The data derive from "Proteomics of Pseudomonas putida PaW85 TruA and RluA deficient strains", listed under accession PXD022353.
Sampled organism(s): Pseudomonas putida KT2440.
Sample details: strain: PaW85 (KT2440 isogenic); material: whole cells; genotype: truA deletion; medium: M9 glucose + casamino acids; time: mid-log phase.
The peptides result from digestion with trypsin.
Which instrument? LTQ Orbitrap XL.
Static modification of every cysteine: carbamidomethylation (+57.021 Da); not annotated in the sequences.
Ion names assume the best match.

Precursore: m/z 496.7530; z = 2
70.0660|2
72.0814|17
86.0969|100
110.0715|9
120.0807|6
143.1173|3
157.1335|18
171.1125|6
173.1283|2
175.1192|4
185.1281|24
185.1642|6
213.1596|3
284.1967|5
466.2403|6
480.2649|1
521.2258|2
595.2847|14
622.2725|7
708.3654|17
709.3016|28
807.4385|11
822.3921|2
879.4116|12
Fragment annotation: 175.1192 y1 | 521.2258 y3 | 622.2725 y4 | 709.3016 y5 | 822.3921 y6 | 879.4116 y7 | 171.1125 b2 | 284.1967 b3 | 143.1173 a2 | 86.0969 imm(L/I)
Sequence: LGISTWCR
Conf.: confident, 99%
Competing matches: none in contention
Mods: only the fixed ones; Molecular formula: C43H69N13O12S; Mass error: +0.5 ppm; Matched intensity: 55%; Bond coverage: 6 of 7; Protein match: ProQ/FinO domain-containing protein (PP_2182, Q88KV7); Taxon: Pseudomonas putida; Observed mass: 991.491 Da; Order not shown by the fragments: W6-C7
Further peaks fit a co-eluting peptide: ALVLEYAGR, charge 2, m/z 496.28; its peaks: 185.1281 b2 | 466.2403 y4 | 595.2847 y5 | 708.3654 y6 | 807.4385 y7